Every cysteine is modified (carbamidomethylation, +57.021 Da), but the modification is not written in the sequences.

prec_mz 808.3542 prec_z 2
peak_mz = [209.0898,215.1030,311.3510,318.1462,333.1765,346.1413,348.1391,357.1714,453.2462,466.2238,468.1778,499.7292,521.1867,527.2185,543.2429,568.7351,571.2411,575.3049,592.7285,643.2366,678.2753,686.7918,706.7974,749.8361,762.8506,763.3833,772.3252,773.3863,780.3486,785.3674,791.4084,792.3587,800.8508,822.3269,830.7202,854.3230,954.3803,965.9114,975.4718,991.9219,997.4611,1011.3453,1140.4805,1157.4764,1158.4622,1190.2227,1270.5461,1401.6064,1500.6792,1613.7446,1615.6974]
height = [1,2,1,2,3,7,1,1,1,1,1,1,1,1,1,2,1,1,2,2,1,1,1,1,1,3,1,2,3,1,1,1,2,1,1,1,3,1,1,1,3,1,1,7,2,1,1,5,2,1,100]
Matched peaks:
mz,ion
215.10,b2
318.15,a3
333.18,y3
346.14,b3
575.30,y5
763.38,y7
954.38,b8
997.46,y9
1157.48,y10
1270.55,y11
1401.61,y12
1500.68,y13
1615.70,precursor
ID: DVMICPDTSLEDAK and a sodium ion in place of a proton (+21.982 Da), position not fixed by the fragments (probable, 90%)
Protein: Parkinson disease protein 7 homolog (Park7, Q99LX0)
Organism: Mus musculus

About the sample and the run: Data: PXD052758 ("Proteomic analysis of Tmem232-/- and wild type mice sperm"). The biological source of the sample is Mus musculus. Sample details: material: sperm from caudal epididymis; time: 8 weeks old; multiplexed genotypes: Tmem232 knockout and wild type. The enzyme used for digestion was trypsin. The measurements were made on timsTOF Pro. Processing: isotope clusters collapsed and converted to charge 1; other peaks left as measured.